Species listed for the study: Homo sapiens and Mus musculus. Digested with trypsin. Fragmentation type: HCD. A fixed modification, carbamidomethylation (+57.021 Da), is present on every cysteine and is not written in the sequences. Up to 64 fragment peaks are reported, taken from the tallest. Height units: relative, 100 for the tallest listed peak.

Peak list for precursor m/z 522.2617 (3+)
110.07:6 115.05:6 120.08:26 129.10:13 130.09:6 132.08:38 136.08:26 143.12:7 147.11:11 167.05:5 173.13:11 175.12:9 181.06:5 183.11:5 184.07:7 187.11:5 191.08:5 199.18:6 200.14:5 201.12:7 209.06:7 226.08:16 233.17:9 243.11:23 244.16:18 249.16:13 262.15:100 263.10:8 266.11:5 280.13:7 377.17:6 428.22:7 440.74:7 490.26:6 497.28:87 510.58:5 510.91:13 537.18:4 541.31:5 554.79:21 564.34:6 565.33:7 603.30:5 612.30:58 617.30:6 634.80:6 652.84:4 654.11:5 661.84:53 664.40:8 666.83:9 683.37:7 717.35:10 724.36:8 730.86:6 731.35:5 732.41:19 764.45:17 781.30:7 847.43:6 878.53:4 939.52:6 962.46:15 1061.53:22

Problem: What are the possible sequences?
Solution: NQVDDIRSFLDSR (firm, 99%)

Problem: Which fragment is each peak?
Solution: y1 175.12; y2 262.15; y3 377.17; y4 490.26; y6 724.36; y7++ 440.74; y8++ 497.28; y9++ 554.79; y10++ 612.30; y11++ 661.84; b2 243.11; y10-H2O++ 603.30; y11-H2O++ 652.84; y12-NH3++ 717.35; b2-NH3 226.08; imm. F 120.08

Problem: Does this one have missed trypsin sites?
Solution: Count: 1. Location: after R7.